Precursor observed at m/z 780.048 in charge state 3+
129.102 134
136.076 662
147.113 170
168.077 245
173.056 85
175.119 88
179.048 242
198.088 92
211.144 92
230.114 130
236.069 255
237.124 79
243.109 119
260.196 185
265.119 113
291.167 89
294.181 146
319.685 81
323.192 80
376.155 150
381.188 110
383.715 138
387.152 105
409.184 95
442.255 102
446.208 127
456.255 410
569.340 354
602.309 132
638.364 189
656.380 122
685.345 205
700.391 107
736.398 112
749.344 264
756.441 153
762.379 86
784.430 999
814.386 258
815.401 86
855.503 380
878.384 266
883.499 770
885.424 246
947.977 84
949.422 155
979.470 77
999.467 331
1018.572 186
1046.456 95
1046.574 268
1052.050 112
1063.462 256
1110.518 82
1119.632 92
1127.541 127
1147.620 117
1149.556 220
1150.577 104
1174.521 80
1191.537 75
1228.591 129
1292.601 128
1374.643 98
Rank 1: RIADISQVYTQNAEM(+15.99)RPLGC(+57.02)
How sure: 99%
Next best: none
Mods: oxidation on M15 and carbamidomethylation on C20 | Theoretical neutral mass: 2337.1206 Da | Explained intensity: 72% | Protein: Proteasome subunit alpha type-6 (PSMA6, P60900) | Position in protein: 117-136 | Organism: Homo sapiens | Precursor neutral mass: 2337.122 Da
Peak labels:
129.102 134 ?
136.076 662 imm Y
147.113 170 ?
168.077 245 ?
173.056 85 ?
175.119 88 ?
179.048 242 y1
198.088 92 ?
211.144 92 int. PL
230.114 130 int. TQ
236.069 255 y2
237.124 79 int. YT-CO
243.109 119 int. QN
260.196 185 ?
265.119 113 int. YT
291.167 89 ?
294.181 146 ?
319.685 81 b6-H2O++
323.192 80 ?
376.155 150 ?
381.188 110 ?
383.715 138 b7-H2O++
387.152 105 ?
409.184 95 ?
442.255 102 b8++
446.208 127 y4
456.255 410 b4
569.340 354 b5
602.309 132 y5
638.364 189 b6-H2O
656.380 122 b6
685.345 205 y6-CH4SO
700.391 107 ?
736.398 112 ?
749.344 264 y6
756.441 153 a7
762.379 86 ?
784.430 999 b7
814.386 258 y7-CH4SO
815.401 86 ?
855.503 380 a8
878.384 266 y7
883.499 770 b8
885.424 246 y8-CH4SO
947.977 84 ?
949.422 155 y8
979.470 77 ?
999.467 331 y17++
1018.572 186 a9
1046.456 95 y9-NH3
1046.574 268 b9
1052.050 112 b18++
1063.462 256 y9
1110.518 82 ?
1119.632 92 ?
1127.541 127 ?
1147.620 117 b10
1149.556 220 ?
1150.577 104 ?
1174.521 80 y10-NH3
1191.537 75 y10
1228.591 129 ?
1292.601 128 ?
1374.643 98 ?

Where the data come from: Sample: Homo sapiens. MS/MS fragmentation: HCD.